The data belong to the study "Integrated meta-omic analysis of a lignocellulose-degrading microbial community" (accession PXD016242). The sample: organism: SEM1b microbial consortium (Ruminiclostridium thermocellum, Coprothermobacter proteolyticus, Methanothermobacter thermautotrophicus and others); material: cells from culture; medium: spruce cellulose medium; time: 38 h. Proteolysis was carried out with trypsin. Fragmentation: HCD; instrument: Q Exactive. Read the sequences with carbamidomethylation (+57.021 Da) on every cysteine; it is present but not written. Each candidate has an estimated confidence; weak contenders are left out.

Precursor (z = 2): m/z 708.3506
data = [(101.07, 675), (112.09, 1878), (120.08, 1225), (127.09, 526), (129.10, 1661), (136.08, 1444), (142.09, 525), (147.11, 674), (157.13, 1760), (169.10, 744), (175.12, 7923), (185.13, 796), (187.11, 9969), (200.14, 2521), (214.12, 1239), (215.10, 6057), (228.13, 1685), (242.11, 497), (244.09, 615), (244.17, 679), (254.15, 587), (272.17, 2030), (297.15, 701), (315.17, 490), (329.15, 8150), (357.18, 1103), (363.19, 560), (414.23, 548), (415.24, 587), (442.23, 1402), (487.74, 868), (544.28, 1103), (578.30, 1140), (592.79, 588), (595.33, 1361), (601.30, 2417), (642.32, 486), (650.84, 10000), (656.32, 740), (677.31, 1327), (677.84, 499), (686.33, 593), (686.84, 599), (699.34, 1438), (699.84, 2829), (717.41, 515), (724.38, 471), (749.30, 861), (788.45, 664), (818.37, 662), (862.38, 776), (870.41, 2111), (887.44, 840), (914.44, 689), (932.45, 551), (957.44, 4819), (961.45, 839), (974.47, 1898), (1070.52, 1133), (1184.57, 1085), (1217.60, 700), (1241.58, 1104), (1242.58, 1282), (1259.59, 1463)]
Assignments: imm(R-NH3) 112.09 | imm(Y) 136.08 | y1 175.12 | a2 187.11 | int. NL-CO 200.14 | int. VN 214.12 | b2 215.10 | int. NL 228.13 | int. NLS-H2O 297.15 | int. NLS 315.17 | b3 329.15 | a4 414.23 | y3-NH3 415.24 | b4 442.23 | y7 2+ 487.74 | y8 2+ 544.28 | y4-NH3 578.30 | y9-NH3 2+ 592.79 | y4 595.33 | y9 2+ 601.30 | y10-NH3 2+ 642.32 | y10 2+ 650.84 | p-H2O 2+ 699.34 | p-NH3 2+ 699.84 | y5 724.38 | y6-NH3 870.41 | y6 887.44 | y7-NH3 957.44 | y7 974.47 | y8-NH3 1070.52 | y9-NH3 1184.57 | b10 1241.58 | b10 iso1 1242.58
Ranked matches:
1) DVNLSYEYTRR [very strong]
PTMs: none | Theoretical neutral mass: 1414.6841 Da | Precursor error: +1.8 ppm | Bonds covered: 8 of 10 | Source protein: Malic protein NAD-binding protein (Cthe_0344, A3DCA3) | Residues: 50-60 | Taxon: Acetivibrio thermocellus | Precursor neutral mass: 1414.687 Da | Order taken from the database: Y8-R10